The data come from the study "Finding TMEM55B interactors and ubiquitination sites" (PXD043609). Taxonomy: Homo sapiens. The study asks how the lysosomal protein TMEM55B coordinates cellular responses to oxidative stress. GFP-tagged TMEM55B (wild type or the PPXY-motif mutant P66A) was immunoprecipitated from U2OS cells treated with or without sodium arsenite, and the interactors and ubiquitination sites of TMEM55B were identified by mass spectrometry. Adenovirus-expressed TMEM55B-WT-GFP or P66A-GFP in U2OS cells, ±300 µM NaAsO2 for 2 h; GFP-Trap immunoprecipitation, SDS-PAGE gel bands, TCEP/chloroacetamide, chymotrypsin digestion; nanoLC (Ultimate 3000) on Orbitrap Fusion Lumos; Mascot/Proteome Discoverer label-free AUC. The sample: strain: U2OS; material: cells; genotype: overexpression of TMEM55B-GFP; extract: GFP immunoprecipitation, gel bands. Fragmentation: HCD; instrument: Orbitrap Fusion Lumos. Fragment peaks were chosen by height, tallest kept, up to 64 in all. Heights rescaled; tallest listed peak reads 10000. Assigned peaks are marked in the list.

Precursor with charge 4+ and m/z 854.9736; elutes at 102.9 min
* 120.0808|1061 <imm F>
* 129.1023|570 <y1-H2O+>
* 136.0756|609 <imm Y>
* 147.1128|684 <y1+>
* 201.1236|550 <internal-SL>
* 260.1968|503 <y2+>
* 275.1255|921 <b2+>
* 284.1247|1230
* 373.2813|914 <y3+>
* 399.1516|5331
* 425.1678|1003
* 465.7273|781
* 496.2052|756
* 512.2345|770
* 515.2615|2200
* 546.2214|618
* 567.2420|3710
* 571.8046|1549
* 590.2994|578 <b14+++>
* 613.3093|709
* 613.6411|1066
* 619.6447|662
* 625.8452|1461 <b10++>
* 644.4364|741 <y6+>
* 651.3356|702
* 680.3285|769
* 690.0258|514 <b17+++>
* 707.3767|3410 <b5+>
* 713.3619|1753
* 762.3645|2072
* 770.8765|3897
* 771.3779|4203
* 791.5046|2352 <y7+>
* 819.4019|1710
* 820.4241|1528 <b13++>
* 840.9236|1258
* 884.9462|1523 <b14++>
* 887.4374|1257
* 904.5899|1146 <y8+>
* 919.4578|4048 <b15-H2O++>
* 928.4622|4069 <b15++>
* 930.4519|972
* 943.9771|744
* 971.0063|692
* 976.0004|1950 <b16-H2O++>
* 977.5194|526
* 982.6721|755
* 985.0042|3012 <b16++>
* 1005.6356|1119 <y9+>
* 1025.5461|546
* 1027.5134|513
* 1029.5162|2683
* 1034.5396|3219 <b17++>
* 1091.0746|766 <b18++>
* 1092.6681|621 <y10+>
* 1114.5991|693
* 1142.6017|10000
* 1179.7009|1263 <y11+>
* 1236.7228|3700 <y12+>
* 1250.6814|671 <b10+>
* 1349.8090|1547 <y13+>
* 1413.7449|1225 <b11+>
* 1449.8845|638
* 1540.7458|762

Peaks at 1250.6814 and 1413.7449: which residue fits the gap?
For a gap of 163.0635, the match is tyrosine (Y), with residue mass 163.0633.

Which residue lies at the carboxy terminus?
Lysine, symbol K.

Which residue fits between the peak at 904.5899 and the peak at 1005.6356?
It works out to 101.0457, which fits threonine (T) (residue mass 101.0477).

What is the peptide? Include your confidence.
#1 HHYLRPSLFVYPEESLVIGSSTLFSALLIK: confident

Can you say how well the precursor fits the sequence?
A theoretical m/z of 854.9709 puts the error at +3.2 ppm.

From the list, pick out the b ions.
b2, b5, b10, b11, b13, b14, b15, b16, b17 and b18.

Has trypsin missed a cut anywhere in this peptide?
Zero missed sites.

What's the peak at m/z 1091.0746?
Identity of m/z 1091.0746: b18++ - the first 18 residues (HHYLRPSLFVYPEESLVI), charge 2+.